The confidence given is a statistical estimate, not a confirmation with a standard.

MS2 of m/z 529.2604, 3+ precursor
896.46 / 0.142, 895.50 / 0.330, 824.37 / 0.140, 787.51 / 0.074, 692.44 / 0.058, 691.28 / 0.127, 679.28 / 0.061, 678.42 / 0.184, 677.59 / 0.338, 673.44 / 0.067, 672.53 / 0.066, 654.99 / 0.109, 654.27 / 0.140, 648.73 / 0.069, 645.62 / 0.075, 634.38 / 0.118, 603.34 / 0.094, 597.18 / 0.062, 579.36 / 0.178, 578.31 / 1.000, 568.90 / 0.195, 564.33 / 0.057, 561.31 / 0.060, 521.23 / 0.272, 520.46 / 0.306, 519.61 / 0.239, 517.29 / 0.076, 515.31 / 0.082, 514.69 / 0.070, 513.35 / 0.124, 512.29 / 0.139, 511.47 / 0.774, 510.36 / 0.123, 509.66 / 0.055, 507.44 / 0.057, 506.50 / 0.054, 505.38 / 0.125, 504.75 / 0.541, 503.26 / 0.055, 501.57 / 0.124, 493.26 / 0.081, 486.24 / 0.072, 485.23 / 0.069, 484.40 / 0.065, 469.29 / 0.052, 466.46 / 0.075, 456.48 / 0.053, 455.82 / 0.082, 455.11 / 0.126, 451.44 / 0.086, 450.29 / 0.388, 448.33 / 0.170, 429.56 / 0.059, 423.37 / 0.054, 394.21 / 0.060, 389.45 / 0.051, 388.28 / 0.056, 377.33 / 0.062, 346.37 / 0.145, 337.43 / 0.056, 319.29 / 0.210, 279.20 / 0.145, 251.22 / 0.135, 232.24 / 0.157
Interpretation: DYDAVLFAIGAMSGR (99%)
Modifications: none; Molecular formula: C70H108N18O22S; Calculated mass: 1584.7606 Da; Explained intensity: 47%; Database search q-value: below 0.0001; Measured neutral mass: 1584.759 Da; Order not fixed by the main ion series: D1-Y2, A4-V5, L6-F7, G10-A11, G14-R15
Labelled peaks:
896.46 / 0.142 "b8 iso1", 895.50 / 0.330 "b8", 824.37 / 0.140 "b7", 787.51 / 0.074 "unassigned", 692.44 / 0.058 "unassigned", 691.28 / 0.127 "unassigned", 679.28 / 0.061 "unassigned", 678.42 / 0.184 "unassigned", 677.59 / 0.338 "unassigned", 673.44 / 0.067 "y7-H2O", 672.53 / 0.066 "unassigned", 654.99 / 0.109 "unassigned", 654.27 / 0.140 "y13++", 648.73 / 0.069 "unassigned", 645.62 / 0.075 "unassigned", 634.38 / 0.118 "b12++", 603.34 / 0.094 "unassigned", 597.18 / 0.062 "unassigned", 579.36 / 0.178 "y6 iso1", 578.31 / 1.000 "y6", 568.90 / 0.195 "b11++", 564.33 / 0.057 "b5", 561.31 / 0.060 "unassigned", 521.23 / 0.272 "unassigned", 520.46 / 0.306 "unassigned", 519.61 / 0.239 "unassigned", 517.29 / 0.076 "unassigned", 515.31 / 0.082 "unassigned", 514.69 / 0.070 "unassigned", 513.35 / 0.124 "unassigned", 512.29 / 0.139 "unassigned", 511.47 / 0.774 "unassigned", 510.36 / 0.123 "unassigned", 509.66 / 0.055 "unassigned", 507.44 / 0.057 "unassigned", 506.50 / 0.054 "unassigned", 505.38 / 0.125 "unassigned", 504.75 / 0.541 "b9++", 503.26 / 0.055 "unassigned", 501.57 / 0.124 "unassigned", 493.26 / 0.081 "unassigned", 486.24 / 0.072 "unassigned", 485.23 / 0.069 "unassigned", 484.40 / 0.065 "unassigned", 469.29 / 0.052 "unassigned", 466.46 / 0.075 "unassigned", 456.48 / 0.053 "unassigned", 455.82 / 0.082 "unassigned", 455.11 / 0.126 "unassigned", 451.44 / 0.086 "y4 iso1", 450.29 / 0.388 "y4", 448.33 / 0.170 "b8++", 429.56 / 0.059 "unassigned", 423.37 / 0.054 "unassigned", 394.21 / 0.060 "b3", 389.45 / 0.051 "unassigned", 388.28 / 0.056 "unassigned", 377.33 / 0.062 "unassigned", 346.37 / 0.145 "y7++", 337.43 / 0.056 "unassigned", 319.29 / 0.210 "y3", 279.20 / 0.145 "b2", 251.22 / 0.135 "a2", 232.24 / 0.157 "y2"

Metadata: Organisms in this study: Bathymodiolus thermophilus and Bathymodiolus azoricus. Proteolysis was carried out with trypsin. The fragment scans are low resolution (about ±0.5 m/z).